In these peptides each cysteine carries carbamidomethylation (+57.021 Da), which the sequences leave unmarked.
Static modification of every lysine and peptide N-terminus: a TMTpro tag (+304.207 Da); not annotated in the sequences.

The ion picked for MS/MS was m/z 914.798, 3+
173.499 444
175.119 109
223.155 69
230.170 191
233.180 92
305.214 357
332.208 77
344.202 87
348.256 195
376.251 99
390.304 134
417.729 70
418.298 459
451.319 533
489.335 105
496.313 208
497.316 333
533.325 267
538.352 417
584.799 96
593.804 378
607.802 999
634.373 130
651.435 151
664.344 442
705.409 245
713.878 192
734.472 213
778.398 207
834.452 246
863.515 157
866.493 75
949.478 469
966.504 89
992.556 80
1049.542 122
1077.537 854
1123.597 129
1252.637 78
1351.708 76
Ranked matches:
  LDTAEDQHLVEM[Oxidation]EEMLSK (tentative)
  LDTAEDQHLVEMEEM[Oxidation]LSK (tentative)
Positional isomers that this scan does not fully resolve.
Neutral mass: 2741.372 Da
Annotation for the first candidate: 607.802 (b_8(2+)) | 1077.537 (b_7) | 451.319 (y_1) | 949.478 (b_6) | 418.298 (b_1) | 664.344 (b_9(2+)) | 538.352 (y_2) | 305.214 (cleaved tag) | 533.325 (b_2) | 834.452 (b_5) | 705.409 (b_4) | 778.398 (b_11(2+)) | 713.878 (b_10(2+)) | 651.435 (y_3) | 390.304 (a_1) | 634.373 (b_3) | 1123.597 (y_7-CH4SO) | 1049.542 (a_7) | 1252.637 (y_8-CH4SO) | 1351.708 (y_9-CH4SO)

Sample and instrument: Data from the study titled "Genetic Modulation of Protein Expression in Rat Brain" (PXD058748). Sample organism: Rattus norvegicus. Experimental condition: material: whole brain. The peptides result from digestion with trypsin. MS/MS on Orbitrap Fusion, fragmentation by HCD.